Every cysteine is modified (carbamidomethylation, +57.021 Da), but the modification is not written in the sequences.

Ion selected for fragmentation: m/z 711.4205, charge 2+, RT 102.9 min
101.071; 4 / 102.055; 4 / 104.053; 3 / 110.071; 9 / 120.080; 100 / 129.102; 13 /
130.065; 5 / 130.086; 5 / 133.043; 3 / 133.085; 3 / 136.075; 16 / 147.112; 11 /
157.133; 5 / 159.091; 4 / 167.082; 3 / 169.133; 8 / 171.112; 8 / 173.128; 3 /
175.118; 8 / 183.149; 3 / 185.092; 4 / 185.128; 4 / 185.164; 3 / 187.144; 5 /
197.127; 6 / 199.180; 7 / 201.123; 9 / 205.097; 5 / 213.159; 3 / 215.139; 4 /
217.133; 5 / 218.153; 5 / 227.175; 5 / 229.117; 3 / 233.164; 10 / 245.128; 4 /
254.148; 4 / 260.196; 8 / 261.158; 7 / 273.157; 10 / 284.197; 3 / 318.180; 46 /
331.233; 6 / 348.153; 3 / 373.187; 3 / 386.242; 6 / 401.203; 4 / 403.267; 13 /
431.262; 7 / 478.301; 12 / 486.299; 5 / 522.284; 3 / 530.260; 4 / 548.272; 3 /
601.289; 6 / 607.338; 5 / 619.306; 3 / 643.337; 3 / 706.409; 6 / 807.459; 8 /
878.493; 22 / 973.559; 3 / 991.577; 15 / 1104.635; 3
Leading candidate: LGFLIATVEFALK (99%)
PTMs: none
Share of listed intensity explained: 69%
Neutral mass: 1420.826 Da
Stretches of unproven order: L1-G2
What each peak is: E immonium 102.055; F immonium 120.080; y1-H2O 129.102; y1-NH3 130.086; y1 147.112; int(IA-CO) 157.133; b2 171.112; int(TV-CO) 173.128; int(IA) 185.128; int(LI-CO) 199.180; int(TV) 201.123; int(GF) 205.097; int(LI) 227.175; int(VE) 229.117; int(FL-CO) 233.164; y2 260.196; int(FL) 261.158; b3 318.180; y3 331.233; int(EFA) 348.153; int(ATVE) 401.203; a4 403.267; b4 431.262; y4 478.301; y5 607.338; y6 706.409; y7 807.459; y8 878.493; y9-H2O 973.559; y9 991.577

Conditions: The sample was taken from Nitrospira moscoviensis. Sample conditions: run type: fraction series; strain: M-1; genome: NZ_CP011801.1; material: cells; medium: NOB mineral salts medium with nitrite; setting: membrane bioreactor, steady state; extract: soluble protein fraction, high pH reversed-phase fractionated; fraction: high pH fraction 8. Peptides were produced with trypsin as the protease. What were the spectra measured on? Q Exactive.